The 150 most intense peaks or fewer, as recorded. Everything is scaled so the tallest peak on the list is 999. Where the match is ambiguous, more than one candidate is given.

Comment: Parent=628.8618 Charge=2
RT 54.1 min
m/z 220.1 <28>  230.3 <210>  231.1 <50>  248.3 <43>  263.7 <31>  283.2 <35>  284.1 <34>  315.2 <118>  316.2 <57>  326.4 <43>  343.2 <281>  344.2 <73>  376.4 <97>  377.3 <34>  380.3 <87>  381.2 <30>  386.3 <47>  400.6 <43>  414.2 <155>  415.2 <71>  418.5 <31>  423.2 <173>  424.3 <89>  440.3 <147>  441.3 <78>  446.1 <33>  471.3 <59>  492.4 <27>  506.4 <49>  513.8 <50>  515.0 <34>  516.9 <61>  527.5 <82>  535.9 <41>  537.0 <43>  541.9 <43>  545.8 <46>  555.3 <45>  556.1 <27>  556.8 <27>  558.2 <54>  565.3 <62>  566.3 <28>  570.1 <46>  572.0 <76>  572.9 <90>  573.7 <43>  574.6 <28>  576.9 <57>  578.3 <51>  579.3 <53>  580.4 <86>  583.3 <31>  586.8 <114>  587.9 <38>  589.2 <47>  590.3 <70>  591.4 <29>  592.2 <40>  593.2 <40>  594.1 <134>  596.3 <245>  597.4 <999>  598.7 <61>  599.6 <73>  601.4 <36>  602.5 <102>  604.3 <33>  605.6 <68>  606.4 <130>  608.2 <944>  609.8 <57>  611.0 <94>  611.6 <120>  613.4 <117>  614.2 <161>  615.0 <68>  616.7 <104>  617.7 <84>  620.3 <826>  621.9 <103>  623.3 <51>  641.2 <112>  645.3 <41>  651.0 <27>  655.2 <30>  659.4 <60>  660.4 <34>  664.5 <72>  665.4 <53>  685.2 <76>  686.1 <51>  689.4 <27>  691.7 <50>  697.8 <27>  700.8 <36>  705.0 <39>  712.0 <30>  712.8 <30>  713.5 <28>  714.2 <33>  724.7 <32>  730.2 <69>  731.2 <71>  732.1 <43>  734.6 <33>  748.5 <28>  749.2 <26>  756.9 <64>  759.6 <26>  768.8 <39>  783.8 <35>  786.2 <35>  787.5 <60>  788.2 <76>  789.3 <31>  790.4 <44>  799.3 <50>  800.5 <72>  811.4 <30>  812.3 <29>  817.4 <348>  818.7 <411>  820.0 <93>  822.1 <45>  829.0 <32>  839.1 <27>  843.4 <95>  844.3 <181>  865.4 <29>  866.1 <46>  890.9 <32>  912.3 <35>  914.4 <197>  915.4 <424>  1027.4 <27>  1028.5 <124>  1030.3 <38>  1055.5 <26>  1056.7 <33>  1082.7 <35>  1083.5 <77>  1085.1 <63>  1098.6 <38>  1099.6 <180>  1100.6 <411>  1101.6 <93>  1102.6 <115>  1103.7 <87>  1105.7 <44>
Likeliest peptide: [+229.1629]-LAGTSASPPAR 99%
Modified residues: a TMT 6/10/11-plex tag on the N-terminus | Chemical formula: C51[13C]4H94N15[15N]O17 | Calculated monoisotopic mass: 1255.7087 Da | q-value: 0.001 | Protein match: Uncharacterized protein (PAPYR_5622, A0ABQ8UIM9) | Protein positions: 568-578 | Measured neutral mass: 1255.709 Da
Explained peaks: 440.3 y(4), 843.4 y(9), 914.4 y(10), 414.2 b(2), 471.3 b(3), 659.4 b(5), 817.4 b(7), 423.2 y(4)-17, 315.2 a(1), 386.3 a(2), 343.2 b(1) or y(3), 620.3 precursor-18(2+), 660.4 b(5) M+1

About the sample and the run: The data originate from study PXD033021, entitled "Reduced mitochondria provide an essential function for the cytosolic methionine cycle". Taxon: Paratrimastix pyriformis. Experimental condition: material: cells; tmt channels: differential centrifugation subcellular fractions (LOPIT). Digestion protease: trypsin. MS/MS on Orbitrap Fusion, fragmentation by CID. Fragments were measured at unit resolution, so match them within 0.5 m/z.